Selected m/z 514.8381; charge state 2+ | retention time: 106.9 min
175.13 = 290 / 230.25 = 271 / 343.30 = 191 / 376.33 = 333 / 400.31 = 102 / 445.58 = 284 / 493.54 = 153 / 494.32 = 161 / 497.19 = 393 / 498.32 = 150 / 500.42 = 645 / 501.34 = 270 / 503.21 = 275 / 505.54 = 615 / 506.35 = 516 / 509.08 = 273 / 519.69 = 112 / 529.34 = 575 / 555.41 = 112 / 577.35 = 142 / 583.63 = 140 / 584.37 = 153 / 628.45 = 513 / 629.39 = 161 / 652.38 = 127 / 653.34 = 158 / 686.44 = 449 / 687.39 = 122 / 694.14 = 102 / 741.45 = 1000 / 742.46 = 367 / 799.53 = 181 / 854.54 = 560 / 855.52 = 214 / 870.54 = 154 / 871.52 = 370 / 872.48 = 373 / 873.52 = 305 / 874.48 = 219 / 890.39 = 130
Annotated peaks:
- y1, 175.13
- b1, 343.30
- b2, 400.31
- parent-H2O++, 505.54
- b4, 628.45
- y5, 629.39
- y6, 686.44
- y6 iso1, 687.39
- b5, 741.45
- b5 iso1, 742.46
- b6, 854.54
- b6 iso1, 855.52
ID: [TMT6plex]-IGDILLR
Conf.: probable
Other contenders: none found
Modifications: a TMT 6/10/11-plex tag on the N-terminus
Chemical formula: C44[13C]4H86N11[15N]O12
Mass error: +2.3 ppm
Share of listed intensity explained: 39%
Bond coverage: 5 of 6
Protein: FERM, ARHGEF and pleckstrin domain-containing protein 2 (FARP2, O94887)
Residues: 619-625
Species: Homo sapiens
Measured neutral mass: 1027.662 Da

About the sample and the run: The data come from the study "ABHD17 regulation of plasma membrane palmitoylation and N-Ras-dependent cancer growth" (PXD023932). Sample origin: Homo sapiens. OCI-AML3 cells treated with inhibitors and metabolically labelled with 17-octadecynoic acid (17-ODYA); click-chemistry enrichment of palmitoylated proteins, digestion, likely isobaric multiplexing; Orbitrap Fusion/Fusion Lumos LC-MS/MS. Experimental condition: strain: OCI-AML3; material: cells. The proteins were cleaved with trypsin. Fragmentation technique: CID. Fragment masses are of low resolution, good to about 0.5 m/z.